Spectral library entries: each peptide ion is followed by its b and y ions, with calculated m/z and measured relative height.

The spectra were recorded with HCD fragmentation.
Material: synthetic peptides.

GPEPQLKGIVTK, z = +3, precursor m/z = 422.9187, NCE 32
pic 147.113 / 30 "y1"
pic 155.081 / 59 "b2"
pic 248.160 / 47 "y2"
pic 284.124 / 10 "b3"
pic 323.218 / 3 "y6^2"
pic 347.229 / 18 "y3"
pic 379.760 / 2 "y7^2"
pic 443.790 / 6 "y8^2"
pic 460.313 / 3 "y4"
pic 492.316 / 100 "y9^2"
pic 509.235 / 2 "b5"
pic 517.334 / 41 "y5"
pic 556.837 / 5 "y10^2"
pic 605.364 / 1 "y11^2"
pic 645.429 / 26 "y6"
pic 750.414 / 1 "b7"
pic 758.513 / 26 "y7"
pic 807.436 / 2 "b8"
pic 886.572 / 8 "y8"
pic 920.520 / 1 "b9"
pic 983.625 / 2 "y9"

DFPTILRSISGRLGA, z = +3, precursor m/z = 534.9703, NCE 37
pic 147.076 / 3 "y2"
pic 260.160 / 2 "y3"
pic 263.103 / 4 "b2"
pic 458.770 / 2 "y9^2"
pic 473.283 / 2 "y5"
pic 515.312 / 12 "y10^2"
pic 560.315 / 8 "y6"
pic 571.854 / 32 "y11^2"
pic 622.378 / 80 "y12^2"
pic 670.904 / 100 "y13^2"
pic 673.399 / 2 "y7"
pic 760.431 / 7 "y8"

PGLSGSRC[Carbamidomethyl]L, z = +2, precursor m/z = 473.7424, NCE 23
pic 132.102 / 4 "y1"
pic 155.081 / 61 "b2"
pic 268.136 / 1 "y4^2"
pic 268.166 / 30 "b3"
pic 292.133 / 3 "y2"
pic 340.163 / 2 "y6^2"
pic 355.198 / 19 "b4"
pic 396.705 / 5 "y7^2"
pic 408.195 / 6 "b8^2"
pic 412.219 / 2 "b5"
pic 425.216 / 1 "y8^2"
pic 448.234 / 1 "y3"
pic 499.251 / 1 "b6"
pic 535.266 / 7 "y4"
pic 592.287 / 53 "y5"
pic 655.352 / 4 "b7"
pic 679.319 / 100 "y6"
pic 792.403 / 43 "y7"
pic 849.425 / 80 "y8"

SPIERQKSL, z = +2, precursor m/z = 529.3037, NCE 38
pic 132.102 / 15 "y1"
pic 185.092 / 50 "b2"
pic 219.134 / 30 "y2"
pic 298.176 / 10 "b3"
pic 347.229 / 7 "y3"
pic 380.719 / 2 "y6^2"
pic 420.240 / 39 "b7^2"
pic 427.219 / 5 "b4"
pic 437.261 / 7 "y7^2"
pic 463.756 / 29 "b8^2"
pic 475.287 / 3 "y4"
pic 485.788 / 51 "y8^2"
pic 583.320 / 16 "b5"
pic 631.389 / 26 "y5"
pic 711.378 / 12 "b6"
pic 760.431 / 99 "y6"
pic 839.473 / 34 "b7"
pic 873.515 / 100 "y7"
pic 926.505 / 2 "b8"
pic 970.568 / 13 "y8"

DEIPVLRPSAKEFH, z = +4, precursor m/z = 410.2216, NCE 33
pic 156.077 / 72 "y1"
pic 245.077 / 30 "b2"
pic 280.645 / 1 "y4^2"
pic 303.145 / 15 "y2"
pic 316.164 / 1 "y5^2"
pic 324.507 / 1 "y8^3"
pic 358.161 / 1 "b3"
pic 362.201 / 1 "y9^3"
pic 395.224 / 3 "y10^3"
pic 408.206 / 2 "y7^2"
pic 412.237 / 3 "b7^2"
pic 427.575 / 100 "y11^3"
pic 432.188 / 3 "y3"
pic 465.270 / 1 "y12^3"
pic 486.257 / 3 "y8^2"
pic 542.799 / 49 "y9^2"
pic 560.283 / 1 "y4"
pic 592.333 / 47 "y10^2"
pic 631.320 / 1 "y5"
pic 640.859 / 26 "y11^2"
pic 815.405 / 3 "y7"

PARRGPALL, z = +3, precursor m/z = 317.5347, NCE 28
pic 132.102 / 24 "y1"
pic 169.097 / 1 "b2"
pic 241.153 / 1 "b4^2"
pic 245.186 / 1 "y2"
pic 269.664 / 4 "b5^2"
pic 318.190 / 7 "b6^2"
pic 325.198 / 1 "b3"
pic 353.709 / 100 "b7^2"
pic 410.251 / 28 "b8^2"
pic 427.272 / 2 "y8^2"
pic 481.299 / 1 "b4"
pic 538.321 / 1 "b5"
pic 635.374 / 1 "b6"
pic 706.411 / 5 "b7"